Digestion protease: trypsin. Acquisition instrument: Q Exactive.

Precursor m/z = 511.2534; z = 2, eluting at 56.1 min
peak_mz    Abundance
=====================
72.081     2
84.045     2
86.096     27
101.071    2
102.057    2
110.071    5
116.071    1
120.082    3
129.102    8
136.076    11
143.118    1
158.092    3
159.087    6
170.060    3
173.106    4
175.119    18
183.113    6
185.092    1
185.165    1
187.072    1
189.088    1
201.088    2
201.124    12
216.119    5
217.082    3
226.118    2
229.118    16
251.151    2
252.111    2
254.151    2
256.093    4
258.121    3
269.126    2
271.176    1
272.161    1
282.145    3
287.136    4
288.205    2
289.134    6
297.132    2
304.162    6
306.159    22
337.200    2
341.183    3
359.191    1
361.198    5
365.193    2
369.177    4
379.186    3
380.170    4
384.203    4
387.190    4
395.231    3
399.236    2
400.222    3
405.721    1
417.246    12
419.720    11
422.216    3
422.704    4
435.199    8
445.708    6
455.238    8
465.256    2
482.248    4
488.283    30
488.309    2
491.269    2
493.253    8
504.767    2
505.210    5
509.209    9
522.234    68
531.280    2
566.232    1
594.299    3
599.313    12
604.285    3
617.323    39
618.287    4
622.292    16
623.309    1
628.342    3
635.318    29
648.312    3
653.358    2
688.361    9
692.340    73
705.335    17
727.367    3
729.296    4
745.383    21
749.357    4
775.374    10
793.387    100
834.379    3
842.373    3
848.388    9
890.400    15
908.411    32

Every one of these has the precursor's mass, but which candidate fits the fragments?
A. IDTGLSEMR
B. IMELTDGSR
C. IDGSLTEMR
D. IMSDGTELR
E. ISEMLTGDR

Which one? A, IDTGLSEMR. How many b and y ions does each candidate match? 10 for A, 2 for B, 6 for C, 4 for D and 4 for E.

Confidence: confident, 99%
What each peak is: y7 = 793.387, y6 = 692.340, y4 = 522.234, y8 = 908.411, y5 = 635.318, Imm-L/I = 86.096, y2 = 306.159, y1 = 175.119, b2 = 229.118, y8-H2O = 890.400, a2 = 201.124, y7-H2O = 775.374, y3 = 435.199, y8-H2O^2 = 445.708, y2-NH3 = 289.134, y4-NH3 = 505.210, b4-H2O = 369.177, y5-NH3 = 618.287, b4 = 387.190, int. DT = 217.082, y1-NH3 = 158.092, Imm-E = 102.057, Imm-E-H2O = 84.045, int. TGL-H2O = 254.151, int. TGL = 272.161, int. DT-CO = 189.088, a4 = 359.191